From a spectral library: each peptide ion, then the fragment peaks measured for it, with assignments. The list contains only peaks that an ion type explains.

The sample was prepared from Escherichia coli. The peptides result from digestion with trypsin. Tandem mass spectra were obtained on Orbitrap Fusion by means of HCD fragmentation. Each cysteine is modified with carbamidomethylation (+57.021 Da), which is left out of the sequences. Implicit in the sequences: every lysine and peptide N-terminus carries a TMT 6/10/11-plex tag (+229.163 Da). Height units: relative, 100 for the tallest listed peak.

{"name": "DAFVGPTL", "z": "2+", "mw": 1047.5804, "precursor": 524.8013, "ms2": {"120.081": [2, "immonium F"], "132.102": [4, "y1"], "155.081": [8, "internal GP"], "171.113": [11, "internal PT-CO"], "181.097": [3, "internal PT-H2O"], "199.108": [10, "internal PT"], "215.139": [12, "y2-H2O"], "233.149": [7, "y2"], "238.119": [5, "internal GPT-H2O"], "256.129": [10, "internal GPT"], "312.192": [4, "y3-H2O"], "330.202": [9, "y3"], "345.203": [11, "b1"], "369.213": [5, "y4-H2O"], "387.224": [2, "y4"], "388.246": [9, "a2"], "416.240": [37, "b2"], "535.314": [24, "a3"], "545.299": [2, "b3-H2O"], "563.309": [100, "b3"], "634.382": [16, "a4"], "662.377": [48, "b4"], "691.404": [2, "a5"], "719.398": [83, "b5"], "889.503": [2, "a7"], "899.488": [4, "b7-H2O"], "917.498": [3, "b7"]}}
Estimated confidence: 99%